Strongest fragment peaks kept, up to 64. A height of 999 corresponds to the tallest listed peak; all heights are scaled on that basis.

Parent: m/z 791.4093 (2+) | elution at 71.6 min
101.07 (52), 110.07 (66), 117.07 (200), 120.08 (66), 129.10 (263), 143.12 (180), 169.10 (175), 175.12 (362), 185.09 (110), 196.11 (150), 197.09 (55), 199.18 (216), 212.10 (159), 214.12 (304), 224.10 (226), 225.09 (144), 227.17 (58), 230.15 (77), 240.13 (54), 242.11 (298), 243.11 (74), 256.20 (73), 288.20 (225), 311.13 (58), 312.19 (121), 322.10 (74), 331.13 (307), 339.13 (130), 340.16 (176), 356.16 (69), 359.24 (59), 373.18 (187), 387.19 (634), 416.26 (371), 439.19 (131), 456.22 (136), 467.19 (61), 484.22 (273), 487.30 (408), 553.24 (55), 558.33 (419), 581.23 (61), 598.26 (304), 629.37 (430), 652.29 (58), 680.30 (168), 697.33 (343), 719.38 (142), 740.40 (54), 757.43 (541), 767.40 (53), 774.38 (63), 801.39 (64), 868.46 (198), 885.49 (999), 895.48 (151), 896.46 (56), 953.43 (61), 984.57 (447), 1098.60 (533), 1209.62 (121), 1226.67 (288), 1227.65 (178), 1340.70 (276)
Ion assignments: 175.12 is y_1, 288.20 is y_2, 359.24 is y_3, 416.26 is y_4, 487.30 is y_5, 558.33 is y_6, 629.37 is y_7, 757.43 is y_8, 885.49 is y_9, 984.57 is y_10, 1098.60 is y_11, 1226.67 is y_12, 1340.70 is y_13, 719.38 is y_14^2, 242.11 is b_2, 356.16 is b_3, 484.22 is b_4, 598.26 is b_5, 697.33 is b_6, 740.40 is y_8-NH3, 868.46 is y_9-NH3, 1209.62 is y_12-NH3, 224.10 is b_2-H2O, 339.13 is b_3-NH3, 467.19 is b_4-NH3, 581.23 is b_5-NH3, 680.30 is b_6-NH3, 117.07 is a_1, 214.12 is a_2, 456.22 is a_4, 212.10 is int(PN), 243.11 is int(NQ), 340.16 is int(PNQ), 101.07 is imm Q
Leading candidate: (cam)-SPNQNVQQAAAGALR
Probability: 65%
Alternatives: another sequence or form (prob. 35%)

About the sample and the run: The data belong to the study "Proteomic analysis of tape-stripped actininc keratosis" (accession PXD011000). Derived from Homo sapiens. Conditions of this sample: material: skin stratum corneum (tape strip); clinical group: actinic keratosis lesion. Enzyme used for proteolysis: trypsin. Spectra were acquired by HCD fragmentation; the instrument was Q Exactive.